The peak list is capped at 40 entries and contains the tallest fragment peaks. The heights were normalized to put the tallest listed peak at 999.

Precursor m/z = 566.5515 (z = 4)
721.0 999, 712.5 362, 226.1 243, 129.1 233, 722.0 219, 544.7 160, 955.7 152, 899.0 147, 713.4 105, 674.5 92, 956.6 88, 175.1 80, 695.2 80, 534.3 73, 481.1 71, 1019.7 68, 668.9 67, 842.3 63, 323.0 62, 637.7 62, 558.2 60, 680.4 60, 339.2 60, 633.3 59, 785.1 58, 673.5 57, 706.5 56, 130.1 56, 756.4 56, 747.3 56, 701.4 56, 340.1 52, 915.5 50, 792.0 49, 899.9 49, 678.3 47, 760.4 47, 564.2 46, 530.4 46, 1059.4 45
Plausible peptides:
  KPQLNNKPQRPSQNGC[Carbamidomethyl]QIR	99%
Modified residues: carbamidomethylation on C16
Mass error: +0.2 ppm
Protein: Paired amphipathic helix protein Sin3a (SIN3A, Q96ST3)
Species: Homo sapiens
Neutral mass: 2262.177 Da
Residues whose order the peaks leave open: P8-R10, P11-Q13, G15-I18
Assigned peaks:
175.1 y1
633.3 y5
747.3 y6
1059.4 y9
530.4 y9^2+
721.0 y12^2+
785.1 y13^2+
899.0 y15^2+
955.7 y16^2+
1019.7 y17^2+
712.5 y18^3+
226.1 b2
544.7 b14^3+
558.2 y4-18
564.2 b5-17
678.3 b6-17
915.5 b16-18^2+
695.2 b6 or b12^2+

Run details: The material is from Homo sapiens. Recorded for this sample: strain: HEK293 Flp-In T-REx; material: cells; extract: streptavidin pulldown (BioID). Analysis was carried out on Orbitrap Fusion. Fragment masses are of low resolution, good to about 0.5 m/z.